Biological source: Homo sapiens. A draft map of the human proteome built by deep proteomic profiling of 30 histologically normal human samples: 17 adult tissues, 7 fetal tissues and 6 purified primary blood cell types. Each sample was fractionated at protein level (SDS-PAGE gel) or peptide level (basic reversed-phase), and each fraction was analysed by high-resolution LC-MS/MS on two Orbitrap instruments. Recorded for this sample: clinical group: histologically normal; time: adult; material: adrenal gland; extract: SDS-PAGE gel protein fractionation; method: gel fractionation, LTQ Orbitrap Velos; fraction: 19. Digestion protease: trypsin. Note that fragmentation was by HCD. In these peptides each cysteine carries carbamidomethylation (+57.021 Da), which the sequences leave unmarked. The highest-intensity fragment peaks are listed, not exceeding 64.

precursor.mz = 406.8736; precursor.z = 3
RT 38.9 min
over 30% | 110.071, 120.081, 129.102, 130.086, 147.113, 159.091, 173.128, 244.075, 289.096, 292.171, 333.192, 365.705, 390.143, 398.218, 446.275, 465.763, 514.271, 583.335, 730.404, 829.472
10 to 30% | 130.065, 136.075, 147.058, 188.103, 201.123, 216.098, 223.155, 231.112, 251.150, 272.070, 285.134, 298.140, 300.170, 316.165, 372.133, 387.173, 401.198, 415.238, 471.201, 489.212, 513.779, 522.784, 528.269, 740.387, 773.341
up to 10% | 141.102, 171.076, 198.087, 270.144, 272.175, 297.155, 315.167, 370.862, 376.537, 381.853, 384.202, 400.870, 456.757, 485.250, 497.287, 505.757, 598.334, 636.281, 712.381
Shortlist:
* (+43.01)-MNTVFHIWK: confident
Modified residues: carbamylation on the N-terminus
Precursor error: -2.1 ppm
Matched intensity: 87%
Protein: Protein NipSnap homolog 3A (NIPSNAP3A, Q9UFN0)
Residues: 81-89
Neutral mass: 1217.599 Da
Order not shown by the fragments: none
Labelled peaks: H immonium 110.071 | F immonium 120.081 | y1-18 129.102 | y1-17 130.086 | a1 147.058 | y1 147.113 | W immonium 159.091 | int(TV-28) 173.128 | int(NT-28) 188.103 | int(NT-18) 198.087 | int(TV) 201.123 | int(NT) 216.098 | int(HI-28) 223.155 | int(HI) 251.150 | b2-17 272.070 | int(IW-28) 272.175 | int(FH) 285.134 | b2 289.096 | y4^2+ 292.171 | int(NTV-18) 297.155 | int(IW) 300.170 | int(NTV) 315.167 | y2-17 316.165 | y2 333.192 | y5^2+ 365.705 | b3-18 372.133 | int(VFH) 384.202 | b6^2+ 387.173 | b3 390.143 | int(FHI) 398.218 | precursor-18^3+ 400.870 | precursor-17^3+ 401.198 | y6^2+ 415.238 | y3 446.275 | y7-18^2+ 456.757 | y7^2+ 465.763 | b4-18 471.201 | int(TVFH) 485.250 | b4 489.212 | int(VFHI) 497.287 | y8-18^2+ 513.779 | y8-17^2+ 514.271 | y8^2+ 522.784 | y4 583.335 | b5 636.281 | y5 730.404 | b6 773.341 | y6 829.472